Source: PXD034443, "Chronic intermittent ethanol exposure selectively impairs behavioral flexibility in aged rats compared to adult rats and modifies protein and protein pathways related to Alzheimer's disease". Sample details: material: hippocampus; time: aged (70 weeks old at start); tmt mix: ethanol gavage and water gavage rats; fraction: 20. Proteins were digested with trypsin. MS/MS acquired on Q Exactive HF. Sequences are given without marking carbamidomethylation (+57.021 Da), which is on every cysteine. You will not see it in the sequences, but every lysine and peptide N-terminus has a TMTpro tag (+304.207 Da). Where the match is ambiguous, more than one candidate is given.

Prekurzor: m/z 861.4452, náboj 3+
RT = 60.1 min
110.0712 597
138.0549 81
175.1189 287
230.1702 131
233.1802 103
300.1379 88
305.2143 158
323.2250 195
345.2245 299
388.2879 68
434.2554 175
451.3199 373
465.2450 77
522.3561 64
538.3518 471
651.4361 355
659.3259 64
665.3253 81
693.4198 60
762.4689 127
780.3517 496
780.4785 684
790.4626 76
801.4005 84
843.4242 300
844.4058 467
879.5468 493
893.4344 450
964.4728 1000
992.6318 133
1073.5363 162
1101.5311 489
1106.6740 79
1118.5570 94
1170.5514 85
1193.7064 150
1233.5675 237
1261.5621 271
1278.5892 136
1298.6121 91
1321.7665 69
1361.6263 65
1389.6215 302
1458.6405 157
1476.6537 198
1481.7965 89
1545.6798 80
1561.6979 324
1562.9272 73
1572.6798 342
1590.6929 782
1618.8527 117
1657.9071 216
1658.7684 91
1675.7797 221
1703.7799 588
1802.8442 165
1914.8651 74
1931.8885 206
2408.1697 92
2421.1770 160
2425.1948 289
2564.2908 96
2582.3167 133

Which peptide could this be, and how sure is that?
CAEDLAHCQSNLVELSK 99%

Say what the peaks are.
110.0712 = imm. H, 305.2143 = intact tag, 451.3199 = y1, 465.2450 = b1, 538.3518 = y2, 651.4361 = y3, 665.3253 = b3, 762.4689 = y4-H2O, 780.3517 = b4, 780.4785 = y4, 879.5468 = y5, 893.4344 = b5, 964.4728 = b6, 992.6318 = y6, 1073.5363 = a7, 1101.5311 = b7, 1106.6740 = y7, 1193.7064 = y8, 1233.5675 = a8, 1261.5621 = b8, 1321.7665 = y9, 1361.6263 = a9, 1389.6215 = b9, 1458.6405 = b10-H2O, 1476.6537 = b10, 1481.7965 = y10, 1572.6798 = b11-H2O, 1590.6929 = b11, 1618.8527 = y11, 1675.7797 = a12, 1703.7799 = b12, 1802.8442 = b13, 1914.8651 = b14-NH3, 1931.8885 = b14, 2582.3167 = parent

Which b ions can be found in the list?
b1, b3, b4, b5, b6, b7, b8, b9, b10, b11, b12, b13 and b14.

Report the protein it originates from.
Oxysterol-binding protein (Osbpl6, A6HMH4), residues 261 to 277.

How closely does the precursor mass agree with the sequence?
Calculated m/z 861.4448 implies an error of +0.5 ppm.

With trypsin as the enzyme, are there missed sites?
Zero missed sites.